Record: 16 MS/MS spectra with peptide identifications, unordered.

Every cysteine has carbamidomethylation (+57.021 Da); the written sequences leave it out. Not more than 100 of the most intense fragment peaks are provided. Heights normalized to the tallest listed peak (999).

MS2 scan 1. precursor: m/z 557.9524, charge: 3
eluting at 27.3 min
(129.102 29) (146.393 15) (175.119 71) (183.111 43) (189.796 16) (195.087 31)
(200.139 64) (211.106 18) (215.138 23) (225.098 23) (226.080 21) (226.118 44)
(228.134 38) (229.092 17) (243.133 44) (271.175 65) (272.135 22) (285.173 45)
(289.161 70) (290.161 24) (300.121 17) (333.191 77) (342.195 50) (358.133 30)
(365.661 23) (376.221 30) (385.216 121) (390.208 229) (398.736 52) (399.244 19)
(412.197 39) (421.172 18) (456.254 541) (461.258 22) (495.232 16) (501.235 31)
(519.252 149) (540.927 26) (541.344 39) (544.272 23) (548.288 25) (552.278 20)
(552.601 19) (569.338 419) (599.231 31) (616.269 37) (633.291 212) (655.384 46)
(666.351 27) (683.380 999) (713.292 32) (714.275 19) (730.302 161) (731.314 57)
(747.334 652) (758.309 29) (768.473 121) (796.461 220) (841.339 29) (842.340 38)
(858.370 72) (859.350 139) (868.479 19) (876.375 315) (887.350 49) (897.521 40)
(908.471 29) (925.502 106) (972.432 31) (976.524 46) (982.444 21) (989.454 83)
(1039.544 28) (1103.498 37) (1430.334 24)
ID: RLDAINLENNETNR (confidence 99%)
PTMs: none
Organism: Caenorhabditis elegans
Fragment ions: 683.38 b6 | 747.33 y6 | 456.25 b4 | 569.34 b5 | 876.38 y7 | 390.21 y3 | 796.46 b7 | 633.29 y5 | 730.30 y6-NH3 | 519.25 y4 | 859.35 y7-NH3 | 768.47 a7 | 385.22 b3 | 925.50 b8 | 989.45 y8 | 333.19 b6-H2O^2+ | 858.37 y7-H2O | 175.12 y1 | 289.16 y2 | 200.14 IN-CO internal | 398.74 b7^2+ | 342.20 b6^2+ | 655.38 a6 | 285.17 b5^2+ | 243.13 LE internal | 541.34 a5 | 228.13 IN internal | 616.27 y5-NH3 | 1103.50 y9 | 972.43 y8-NH3 | 501.24 y4-H2O | 358.13 ENN internal | 908.47 b8-NH3 | 1039.54 b9 | 666.35 b6-NH3 | 215.14 LE-CO internal | 365.66 y6-NH3^2+ | 272.14 y2-NH3 | 552.28 p-NH3^3+ | 229.09 NN internal | 495.23 y8^2+

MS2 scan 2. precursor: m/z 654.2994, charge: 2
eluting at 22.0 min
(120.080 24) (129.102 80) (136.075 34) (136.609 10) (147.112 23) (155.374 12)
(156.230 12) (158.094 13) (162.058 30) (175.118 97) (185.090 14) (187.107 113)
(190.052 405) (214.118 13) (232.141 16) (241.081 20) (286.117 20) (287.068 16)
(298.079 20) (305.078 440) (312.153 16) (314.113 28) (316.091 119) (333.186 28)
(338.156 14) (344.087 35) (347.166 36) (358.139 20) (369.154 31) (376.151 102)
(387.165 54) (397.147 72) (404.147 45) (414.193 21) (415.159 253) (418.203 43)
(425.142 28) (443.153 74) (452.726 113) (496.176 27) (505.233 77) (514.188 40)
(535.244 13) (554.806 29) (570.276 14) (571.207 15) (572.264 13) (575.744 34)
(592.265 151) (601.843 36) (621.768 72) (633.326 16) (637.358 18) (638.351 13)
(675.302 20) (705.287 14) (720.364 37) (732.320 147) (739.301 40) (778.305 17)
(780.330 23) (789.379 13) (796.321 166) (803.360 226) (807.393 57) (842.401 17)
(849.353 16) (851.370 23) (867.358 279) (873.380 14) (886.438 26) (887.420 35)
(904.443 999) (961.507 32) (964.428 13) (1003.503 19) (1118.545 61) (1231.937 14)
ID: (+42.01)-M(+15.99)DVPSSSNVTGR (confidence 99%)
PTMs: acetylation on the N-terminus and oxidation on M1
Organism: Caenorhabditis elegans
Fragment ions: 904.44 y9 | 305.08 b2 | 190.05 b1 | 452.73 y9^2+ | 376.15 a3 | 175.12 y1 | 1118.55 y11 | 807.39 y8 | 404.15 b3 | 720.36 y7 | 887.42 y9-NH3 | 162.06 a1 | 333.19 y3 | 886.44 y9-H2O | 241.08 b2-CH4SO | 1003.50 y10 | 232.14 y2 | 312.15 DVP internal | 633.33 y6 | 287.07 b2-H2O | 185.09 PS internal | 214.12 NV internal | 789.38 y8-H2O | 572.26 PSSSNV internal | 158.09 y1-NH3

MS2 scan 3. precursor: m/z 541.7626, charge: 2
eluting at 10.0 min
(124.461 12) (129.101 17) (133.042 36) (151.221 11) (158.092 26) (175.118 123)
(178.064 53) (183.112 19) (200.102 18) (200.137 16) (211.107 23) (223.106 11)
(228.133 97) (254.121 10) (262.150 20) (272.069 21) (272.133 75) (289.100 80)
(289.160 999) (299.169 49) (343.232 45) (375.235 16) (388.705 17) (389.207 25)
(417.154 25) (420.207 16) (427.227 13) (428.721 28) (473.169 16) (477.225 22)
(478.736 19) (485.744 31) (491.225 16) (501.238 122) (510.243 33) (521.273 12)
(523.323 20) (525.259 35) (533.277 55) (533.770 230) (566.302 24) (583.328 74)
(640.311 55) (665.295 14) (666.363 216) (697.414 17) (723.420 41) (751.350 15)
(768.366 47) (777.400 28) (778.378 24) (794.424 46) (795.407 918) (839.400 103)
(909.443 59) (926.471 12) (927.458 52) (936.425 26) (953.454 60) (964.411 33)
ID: CQQPGHISR (confidence 98%)
PTMs: only the fixed ones
Organism: Caenorhabditis elegans
Fragment ions: 666.36 y6 | 175.12 y1 | 289.10 b2 | 794.42 y7 | 133.04 a1 | 777.40 y7-NH3 | 158.09 y1-NH3 | 417.15 b3 | 389.21 y7-NH3^2+ | 272.07 b2-NH3 | 262.15 y2 | 388.71 y7-H2O^2+ | 375.24 y3

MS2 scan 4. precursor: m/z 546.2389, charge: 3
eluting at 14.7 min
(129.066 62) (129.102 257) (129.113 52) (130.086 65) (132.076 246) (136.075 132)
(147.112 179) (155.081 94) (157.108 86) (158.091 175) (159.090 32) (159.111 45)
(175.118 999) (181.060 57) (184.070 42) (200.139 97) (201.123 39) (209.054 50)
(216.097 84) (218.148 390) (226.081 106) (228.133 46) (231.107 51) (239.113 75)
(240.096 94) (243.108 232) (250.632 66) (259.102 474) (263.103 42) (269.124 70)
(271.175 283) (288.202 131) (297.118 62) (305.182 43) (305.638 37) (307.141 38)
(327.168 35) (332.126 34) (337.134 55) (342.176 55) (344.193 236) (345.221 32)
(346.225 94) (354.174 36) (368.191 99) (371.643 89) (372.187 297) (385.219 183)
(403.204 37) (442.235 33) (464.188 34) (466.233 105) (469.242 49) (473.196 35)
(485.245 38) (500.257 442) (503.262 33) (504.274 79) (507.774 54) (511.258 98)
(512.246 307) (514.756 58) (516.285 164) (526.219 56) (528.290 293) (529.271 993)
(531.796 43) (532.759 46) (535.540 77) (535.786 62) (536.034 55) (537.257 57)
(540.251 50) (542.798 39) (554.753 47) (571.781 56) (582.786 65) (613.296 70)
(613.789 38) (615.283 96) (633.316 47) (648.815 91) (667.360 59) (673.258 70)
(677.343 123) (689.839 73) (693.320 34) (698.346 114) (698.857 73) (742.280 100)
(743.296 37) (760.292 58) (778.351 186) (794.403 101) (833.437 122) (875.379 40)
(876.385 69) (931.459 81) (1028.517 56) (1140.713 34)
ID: THSEAM(+15.99)SVYDPNGGR (confidence 99%)
PTMs: oxidation on M6
Organism: Caenorhabditis elegans
Fragment ions: 175.12 y1 | 500.26 y5 | 778.35 y7 | 158.09 y1-NH3 | 136.08 Imm-Y | 742.28 b7-H2O | 615.28 y6 | 371.64 b7-H2O^2+ | 157.11 y1-H2O | 239.11 b2 | 673.26 b6 | 269.12 PNG internal | 250.63 y5^2+ | 760.29 b7 | 337.13 b6^2+ | 129.11 Imm-R | 403.20 y4

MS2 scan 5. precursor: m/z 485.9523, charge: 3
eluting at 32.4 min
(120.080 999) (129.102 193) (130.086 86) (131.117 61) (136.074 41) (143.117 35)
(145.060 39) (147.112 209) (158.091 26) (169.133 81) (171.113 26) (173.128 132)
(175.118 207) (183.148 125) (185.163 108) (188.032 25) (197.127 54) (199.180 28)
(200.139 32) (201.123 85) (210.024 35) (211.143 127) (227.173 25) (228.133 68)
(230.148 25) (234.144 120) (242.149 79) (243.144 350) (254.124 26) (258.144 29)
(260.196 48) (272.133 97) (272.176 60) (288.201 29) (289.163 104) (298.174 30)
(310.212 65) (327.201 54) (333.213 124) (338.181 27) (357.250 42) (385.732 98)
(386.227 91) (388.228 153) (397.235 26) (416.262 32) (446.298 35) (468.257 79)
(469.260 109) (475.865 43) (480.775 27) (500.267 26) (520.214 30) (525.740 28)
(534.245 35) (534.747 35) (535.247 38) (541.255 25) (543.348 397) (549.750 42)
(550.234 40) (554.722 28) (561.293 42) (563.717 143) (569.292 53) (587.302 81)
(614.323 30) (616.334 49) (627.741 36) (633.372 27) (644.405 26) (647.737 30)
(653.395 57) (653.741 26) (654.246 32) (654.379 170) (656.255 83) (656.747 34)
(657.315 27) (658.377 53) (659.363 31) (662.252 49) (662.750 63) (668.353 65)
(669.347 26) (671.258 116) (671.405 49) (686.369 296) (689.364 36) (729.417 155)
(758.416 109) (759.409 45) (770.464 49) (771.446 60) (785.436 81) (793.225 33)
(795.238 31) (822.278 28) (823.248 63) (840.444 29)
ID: KELESVVQPIVSK (confidence 99%)
PTMs: none
Organism: Caenorhabditis elegans
Fragment ions: 543.35 y5 | 686.37 b6 | 147.11 y1 | 129.10 y1-H2O | 654.38 y6-NH3 | 333.21 y3 | 234.14 y2 | 130.09 y1-NH3 | 587.30 b5 | 785.44 b7 | 310.21 PIV internal | 668.35 b6-H2O | 272.18 y5^2+ | 653.40 y6-H2O | 327.20 y6-H2O^2+ | 658.38 a6 | 569.29 b5-H2O | 671.41 y6 | 446.30 y4 | 258.14 b2 | 669.35 b6-NH3 | 500.27 b4 | 230.15 a2

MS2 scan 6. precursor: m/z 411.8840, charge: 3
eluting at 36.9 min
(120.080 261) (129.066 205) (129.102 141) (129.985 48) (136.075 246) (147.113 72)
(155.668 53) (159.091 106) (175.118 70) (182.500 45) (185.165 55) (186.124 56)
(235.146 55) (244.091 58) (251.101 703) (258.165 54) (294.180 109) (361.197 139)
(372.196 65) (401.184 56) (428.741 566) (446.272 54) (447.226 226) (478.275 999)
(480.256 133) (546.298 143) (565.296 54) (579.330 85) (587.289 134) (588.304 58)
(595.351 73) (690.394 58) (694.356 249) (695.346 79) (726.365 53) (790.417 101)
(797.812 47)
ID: DYVIRPEWR (confidence 99%)
PTMs: none
Organism: Caenorhabditis elegans
Fragment ions: 478.28 y7^2+ | 251.10 a2 | 428.74 y6^2+ | 136.08 Imm-Y | 361.20 y2 | 587.29 y4 | 159.09 Imm-W | 175.12 y1 | 372.20 y5^2+ | 726.37 y5-NH3

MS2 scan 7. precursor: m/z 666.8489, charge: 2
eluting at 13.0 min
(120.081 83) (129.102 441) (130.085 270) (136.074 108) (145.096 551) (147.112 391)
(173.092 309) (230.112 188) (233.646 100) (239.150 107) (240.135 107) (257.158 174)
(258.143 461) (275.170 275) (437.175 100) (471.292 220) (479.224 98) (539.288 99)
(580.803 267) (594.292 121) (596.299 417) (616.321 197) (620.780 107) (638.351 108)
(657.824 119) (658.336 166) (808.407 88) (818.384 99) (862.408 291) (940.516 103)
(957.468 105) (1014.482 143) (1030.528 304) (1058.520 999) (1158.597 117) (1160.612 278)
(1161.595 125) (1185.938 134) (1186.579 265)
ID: TAGYDRPTPVQK (confidence 99%)
PTMs: none
Organism: Caenorhabditis elegans
Fragment ions: 1058.52 b10 | 145.10 a2 | 258.14 y2-NH3 | 129.10 y1-H2O | 147.11 y1 | 173.09 b2 | 1030.53 a10 | 862.41 b8 | 275.17 y2 | 130.09 y1-NH3 | 580.80 y10^2+ | 1186.58 b11 | 471.29 y4 | 616.32 y11^2+ | 230.11 b3 | 257.16 y2-H2O | 658.34 p-NH3^2+ | 136.07 Imm-Y | 940.52 y8

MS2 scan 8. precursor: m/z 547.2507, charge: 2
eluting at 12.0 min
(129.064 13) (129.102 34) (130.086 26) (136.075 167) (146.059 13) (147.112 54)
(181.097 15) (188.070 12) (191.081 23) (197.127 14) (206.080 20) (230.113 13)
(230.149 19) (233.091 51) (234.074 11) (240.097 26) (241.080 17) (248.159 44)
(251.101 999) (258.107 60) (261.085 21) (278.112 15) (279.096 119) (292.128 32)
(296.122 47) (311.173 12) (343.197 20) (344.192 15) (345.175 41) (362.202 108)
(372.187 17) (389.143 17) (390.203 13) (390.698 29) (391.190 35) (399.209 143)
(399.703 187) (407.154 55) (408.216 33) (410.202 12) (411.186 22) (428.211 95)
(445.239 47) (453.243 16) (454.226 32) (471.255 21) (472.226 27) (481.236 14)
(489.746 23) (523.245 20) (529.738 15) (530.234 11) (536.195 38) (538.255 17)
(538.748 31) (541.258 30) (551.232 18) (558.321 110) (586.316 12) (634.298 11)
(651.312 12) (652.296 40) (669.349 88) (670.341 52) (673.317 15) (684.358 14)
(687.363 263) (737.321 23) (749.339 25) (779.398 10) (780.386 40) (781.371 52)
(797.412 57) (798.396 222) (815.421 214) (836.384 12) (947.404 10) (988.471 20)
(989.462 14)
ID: EQVSVM(+15.99)DNR (confidence 90%)
PTMs: oxidation on M6
Organism: Caenorhabditis elegans
Fragment ions: 258.11 b2 | 538.75 p-NH3^2+ | 240.10 b2-H2O | 737.32 y6 | 551.23 y4 | 538.26 p-H2O^2+ | 241.08 b2-NH3 | 230.11 a2 | 836.38 y7

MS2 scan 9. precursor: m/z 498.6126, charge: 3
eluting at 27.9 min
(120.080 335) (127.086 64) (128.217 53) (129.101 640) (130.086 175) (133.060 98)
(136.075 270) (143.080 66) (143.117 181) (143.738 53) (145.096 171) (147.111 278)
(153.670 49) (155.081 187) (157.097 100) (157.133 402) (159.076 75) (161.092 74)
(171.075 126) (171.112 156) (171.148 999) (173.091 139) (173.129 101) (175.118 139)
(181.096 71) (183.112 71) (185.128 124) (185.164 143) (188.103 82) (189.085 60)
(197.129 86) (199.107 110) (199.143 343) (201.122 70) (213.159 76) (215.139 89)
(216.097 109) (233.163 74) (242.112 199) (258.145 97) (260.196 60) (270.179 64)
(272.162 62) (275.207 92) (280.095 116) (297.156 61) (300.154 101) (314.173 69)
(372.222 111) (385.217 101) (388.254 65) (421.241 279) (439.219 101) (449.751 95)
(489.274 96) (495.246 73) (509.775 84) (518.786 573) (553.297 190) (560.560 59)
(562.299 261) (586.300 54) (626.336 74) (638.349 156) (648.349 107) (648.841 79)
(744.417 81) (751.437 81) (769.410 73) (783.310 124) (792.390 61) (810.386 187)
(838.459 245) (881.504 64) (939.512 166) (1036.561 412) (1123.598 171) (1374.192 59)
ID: VVATSPTSIDTFKK (confidence 99%)
PTMs: none
Organism: Caenorhabditis elegans
Fragment ions: 171.15 a2 | 129.10 y1-H2O | 518.79 y9^2+ | 1036.56 y9 | 199.14 b2 | 120.08 Imm-F | 147.11 y1 | 562.30 y10^2+ | 838.46 y7 | 553.30 y10-H2O^2+ | 155.08 AT-H2O internal | 143.12 VA-CO internal | 130.09 y1-NH3 | 145.10 AT-CO internal | 1123.60 y10 | 939.51 y8 | 171.11 VA internal | 638.35 y5 | 173.09 AT internal | 171.08 TS-H2O internal | 199.11 PT internal | 648.35 y12^2+ | 173.13 SI-CO internal | 275.21 y2 | 509.78 y9-H2O^2+ | 751.44 y6 | 161.09 TS-CO internal | 181.10 PT-H2O internal | 183.11 SI-H2O internal | 201.12 SI internal | 270.18 b3 | 272.16 VAT internal | 189.09 TS internal

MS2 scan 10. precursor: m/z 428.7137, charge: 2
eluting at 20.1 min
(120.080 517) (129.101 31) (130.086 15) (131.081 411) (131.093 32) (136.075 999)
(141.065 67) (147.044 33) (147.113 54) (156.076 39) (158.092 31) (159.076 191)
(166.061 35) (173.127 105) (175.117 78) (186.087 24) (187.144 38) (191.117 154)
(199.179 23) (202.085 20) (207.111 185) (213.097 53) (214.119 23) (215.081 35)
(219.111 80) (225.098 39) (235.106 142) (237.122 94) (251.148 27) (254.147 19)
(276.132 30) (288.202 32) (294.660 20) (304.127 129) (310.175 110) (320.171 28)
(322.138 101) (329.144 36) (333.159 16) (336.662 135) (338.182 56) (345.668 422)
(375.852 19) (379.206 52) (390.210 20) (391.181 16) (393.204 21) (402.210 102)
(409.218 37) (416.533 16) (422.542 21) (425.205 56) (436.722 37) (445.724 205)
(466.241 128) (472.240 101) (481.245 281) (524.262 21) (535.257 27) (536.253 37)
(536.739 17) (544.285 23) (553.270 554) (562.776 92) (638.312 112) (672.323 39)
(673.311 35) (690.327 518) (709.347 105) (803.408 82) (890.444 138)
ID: FANVDYK (confidence 99%)
PTMs: none
Organism: Caenorhabditis elegans
Fragment ions: 136.08 Imm-Y | 120.08 Imm-F | 191.12 a2 | 638.31 y5 | 310.18 y2 | 709.35 y6 | 219.11 b2 | 425.21 y3 | 147.11 y1 | 329.14 NVD internal | 129.10 y1-H2O | 524.26 y4 | 333.16 b3 | 130.09 y1-NH3

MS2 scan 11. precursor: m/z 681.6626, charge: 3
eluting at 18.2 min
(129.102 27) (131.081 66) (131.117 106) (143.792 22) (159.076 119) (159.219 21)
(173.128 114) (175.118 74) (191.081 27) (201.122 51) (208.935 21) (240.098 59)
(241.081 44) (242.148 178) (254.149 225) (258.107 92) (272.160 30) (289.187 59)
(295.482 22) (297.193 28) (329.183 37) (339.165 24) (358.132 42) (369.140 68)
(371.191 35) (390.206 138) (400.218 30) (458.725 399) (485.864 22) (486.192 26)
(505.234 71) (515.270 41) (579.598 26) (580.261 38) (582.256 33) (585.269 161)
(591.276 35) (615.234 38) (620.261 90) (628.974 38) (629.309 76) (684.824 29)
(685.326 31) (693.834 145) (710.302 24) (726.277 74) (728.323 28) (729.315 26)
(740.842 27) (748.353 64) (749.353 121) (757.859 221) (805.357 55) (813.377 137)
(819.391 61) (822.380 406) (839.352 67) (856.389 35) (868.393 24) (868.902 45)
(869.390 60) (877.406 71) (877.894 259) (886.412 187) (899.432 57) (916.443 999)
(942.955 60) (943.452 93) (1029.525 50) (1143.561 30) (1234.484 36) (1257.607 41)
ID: ASLQEQENNIPAKDDSQR (confidence 99%)
PTMs: none
Organism: Caenorhabditis elegans
Fragment ions: 916.44 y8 | 822.38 y14^2+ | 458.73 y8^2+ | 877.89 y15-NH3^2+ | 254.15 b3-H2O | 757.86 y13^2+ | 886.41 y15^2+ | 242.15 LQ internal | 693.83 y12^2+ | 390.21 y3 | 813.38 y14-H2O^2+ | 749.35 y13-NH3^2+ | 159.08 b2 | 173.13 SL-CO internal | 943.45 y16^2+ isotope | 258.11 QE internal | 620.26 y5 | 629.31 y11^2+ | 175.12 y1 | 505.23 y4 | 877.41 y15-H2O^2+ | 131.08 a2 | 748.35 y6 | 819.39 y7 | 942.96 y16^2+ | 240.10 QE-H2O internal | 201.12 SL internal | 1029.53 y9 | 358.13 ENN internal | 515.27 y9^2+ | 1257.61 y11 | 628.97 y16^3+ | 329.18 SLQ internal | 591.28 y15^3+ | 371.19 LQE internal | 685.33 y12-NH3^2+ | 400.22 b4 | 1143.56 y10 | 272.16 b3 | 684.82 y12-H2O^2+ | 297.19 PAK internal | 486.19 QENN internal

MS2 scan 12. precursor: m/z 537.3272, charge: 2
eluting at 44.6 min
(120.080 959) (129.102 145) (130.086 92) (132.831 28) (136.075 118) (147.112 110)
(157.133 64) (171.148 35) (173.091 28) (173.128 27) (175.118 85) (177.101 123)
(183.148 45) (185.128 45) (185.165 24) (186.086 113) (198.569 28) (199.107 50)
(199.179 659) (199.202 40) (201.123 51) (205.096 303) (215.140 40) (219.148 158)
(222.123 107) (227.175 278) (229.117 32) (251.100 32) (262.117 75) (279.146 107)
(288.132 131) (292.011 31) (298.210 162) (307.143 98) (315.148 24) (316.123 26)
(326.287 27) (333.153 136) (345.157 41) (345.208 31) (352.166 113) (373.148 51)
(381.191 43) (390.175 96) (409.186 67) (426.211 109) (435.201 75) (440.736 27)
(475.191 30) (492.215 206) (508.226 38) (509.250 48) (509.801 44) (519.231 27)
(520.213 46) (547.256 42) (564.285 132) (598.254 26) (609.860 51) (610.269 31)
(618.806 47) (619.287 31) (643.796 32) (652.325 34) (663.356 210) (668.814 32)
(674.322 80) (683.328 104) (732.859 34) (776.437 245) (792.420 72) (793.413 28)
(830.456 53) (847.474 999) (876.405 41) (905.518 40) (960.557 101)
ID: IIALVNQFR (confidence 99%)
PTMs: none
Organism: Caenorhabditis elegans
Fragment ions: 847.47 y7 | 120.08 Imm-F | 199.18 a2 | 227.18 b2 | 776.44 y6 | 663.36 y5 | 298.21 b3 | 564.29 y4 | 960.56 y8 | 390.18 NQF internal | 175.12 y1 | 157.13 IA-CO internal | 185.13 IA internal | 547.26 y4-NH3

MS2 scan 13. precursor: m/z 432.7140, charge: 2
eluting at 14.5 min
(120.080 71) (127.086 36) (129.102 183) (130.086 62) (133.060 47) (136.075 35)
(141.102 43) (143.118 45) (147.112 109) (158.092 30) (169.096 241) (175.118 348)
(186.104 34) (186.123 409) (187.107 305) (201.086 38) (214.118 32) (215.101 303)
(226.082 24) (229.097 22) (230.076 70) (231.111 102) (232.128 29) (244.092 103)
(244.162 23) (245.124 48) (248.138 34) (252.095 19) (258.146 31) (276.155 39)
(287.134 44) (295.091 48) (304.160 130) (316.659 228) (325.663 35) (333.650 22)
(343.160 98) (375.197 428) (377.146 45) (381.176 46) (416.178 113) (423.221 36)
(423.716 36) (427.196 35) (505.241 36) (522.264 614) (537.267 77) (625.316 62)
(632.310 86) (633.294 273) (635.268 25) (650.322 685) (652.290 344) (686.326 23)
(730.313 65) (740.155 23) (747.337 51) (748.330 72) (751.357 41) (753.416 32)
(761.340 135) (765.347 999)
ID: VDQFAER (confidence 99%)
PTMs: none
Organism: Caenorhabditis elegans
Fragment ions: 765.35 y6 | 650.32 y5 | 522.26 y4 | 375.20 y3 | 175.12 y1 | 187.11 a2 | 215.10 b2 | 633.29 y5-NH3 | 316.66 y5-H2O^2+ | 304.16 y2 | 244.09 DQ internal | 343.16 b3 | 632.31 y5-H2O | 120.08 Imm-F | 747.34 y6-H2O | 287.13 y2-NH3 | 201.09 AE internal | 505.24 y4-NH3 | 325.66 y5^2+ | 158.09 y1-NH3

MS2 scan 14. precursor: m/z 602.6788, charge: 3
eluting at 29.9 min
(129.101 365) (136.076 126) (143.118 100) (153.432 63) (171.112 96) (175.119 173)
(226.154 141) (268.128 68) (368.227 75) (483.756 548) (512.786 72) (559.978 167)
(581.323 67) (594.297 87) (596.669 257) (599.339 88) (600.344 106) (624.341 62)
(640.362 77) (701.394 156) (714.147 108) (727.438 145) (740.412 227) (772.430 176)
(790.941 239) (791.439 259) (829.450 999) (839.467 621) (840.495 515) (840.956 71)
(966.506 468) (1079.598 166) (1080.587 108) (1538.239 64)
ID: KPTSISLIHGATNTPIR (confidence 99%)
PTMs: none
Organism: Caenorhabditis elegans
Fragment ions: 829.45 y8 | 839.47 y16^2+ | 483.76 y9^2+ | 966.51 y9 | 791.44 y15^2+ isotope | 596.67 p-H2O^3+ | 790.94 y15^2+ | 740.41 y14^2+ | 772.43 y7 | 175.12 y1 | 559.98 y16^3+ | 1079.60 y10 | 701.39 y6 | 727.44 b7 | 226.15 b2 | 600.34 y5 | 599.34 PTSISL internal | 640.36 y12^2+ | 368.23 y3-NH3

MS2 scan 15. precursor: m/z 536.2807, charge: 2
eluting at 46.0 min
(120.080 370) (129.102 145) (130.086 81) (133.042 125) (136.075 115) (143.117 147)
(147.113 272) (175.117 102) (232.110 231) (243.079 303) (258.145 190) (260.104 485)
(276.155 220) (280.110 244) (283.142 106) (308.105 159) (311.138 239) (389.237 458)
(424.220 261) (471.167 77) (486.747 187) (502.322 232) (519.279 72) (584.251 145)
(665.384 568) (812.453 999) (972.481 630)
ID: VCFYILEK (confidence 99%)
PTMs: only the fixed ones
Organism: Caenorhabditis elegans
Fragment ions: 812.45 y6 | 972.48 y7 | 665.38 y5 | 260.10 b2 | 389.24 y3 | 120.08 Imm-F | 147.11 y1 | 424.22 FYI internal | 280.11 CF-CO internal | 311.14 FY internal | 502.32 y4 | 232.11 a2 | 276.16 y2 | 258.15 y2-H2O | 486.75 y7^2+ | 308.11 CF internal | 584.25 CFYI internal | 129.10 y1-H2O | 133.04 Imm-C(cam) | 136.08 Imm-Y | 283.14 FY-CO internal | 130.09 y1-NH3 | 471.17 CFY internal | 519.28 YILE internal

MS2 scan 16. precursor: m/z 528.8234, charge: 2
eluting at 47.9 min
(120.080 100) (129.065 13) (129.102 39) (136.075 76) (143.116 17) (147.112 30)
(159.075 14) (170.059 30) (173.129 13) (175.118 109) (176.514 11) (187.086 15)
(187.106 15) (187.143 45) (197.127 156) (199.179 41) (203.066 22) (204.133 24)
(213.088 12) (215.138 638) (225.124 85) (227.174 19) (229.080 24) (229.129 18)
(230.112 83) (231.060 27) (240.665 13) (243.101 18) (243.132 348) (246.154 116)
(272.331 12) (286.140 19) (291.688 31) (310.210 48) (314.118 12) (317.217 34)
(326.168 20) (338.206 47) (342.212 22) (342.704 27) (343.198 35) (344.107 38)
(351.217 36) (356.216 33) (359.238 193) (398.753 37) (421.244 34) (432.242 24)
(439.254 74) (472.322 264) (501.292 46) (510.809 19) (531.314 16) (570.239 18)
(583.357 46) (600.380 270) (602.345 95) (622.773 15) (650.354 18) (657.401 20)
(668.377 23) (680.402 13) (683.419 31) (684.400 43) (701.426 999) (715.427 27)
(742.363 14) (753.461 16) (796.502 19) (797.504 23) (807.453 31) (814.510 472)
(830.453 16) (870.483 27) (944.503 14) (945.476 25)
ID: ELITQILAR (confidence 99%)
PTMs: none
Organism: Caenorhabditis elegans
Fragment ions: 701.43 y6 | 215.14 a2 | 814.51 y7 | 243.13 b2 | 600.38 y5 | 472.32 y4 | 359.24 y3 | 246.15 y2 | 175.12 y1 | 225.12 b2-H2O | 230.11 TQ internal | 439.25 b4-H2O | 338.21 b3-H2O | 583.36 y5-NH3 | 684.40 y6-NH3 | 199.18 LI-CO internal | 398.75 y7-H2O^2+ | 351.22 y6^2+ | 343.20 ITQ internal | 356.22 b3 | 683.42 y6-H2O | 342.70 y6-NH3^2+ | 342.21 y3-NH3 | 796.50 y7-H2O | 227.17 LI internal | 229.13 y2-NH3

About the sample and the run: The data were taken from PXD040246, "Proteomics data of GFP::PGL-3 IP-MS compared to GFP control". Source organism: Caenorhabditis elegans. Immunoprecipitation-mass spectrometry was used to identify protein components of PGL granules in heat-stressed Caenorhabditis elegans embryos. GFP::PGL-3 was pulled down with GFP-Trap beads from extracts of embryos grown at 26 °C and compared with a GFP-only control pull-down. Recorded for this sample: material: embryos; treatment: heat stress (26 °C); extract: GFP-Trap immunoprecipitation. Peptides were produced with trypsin as the protease. Instrument and fragmentation method: Orbitrap Exploris 480, HCD.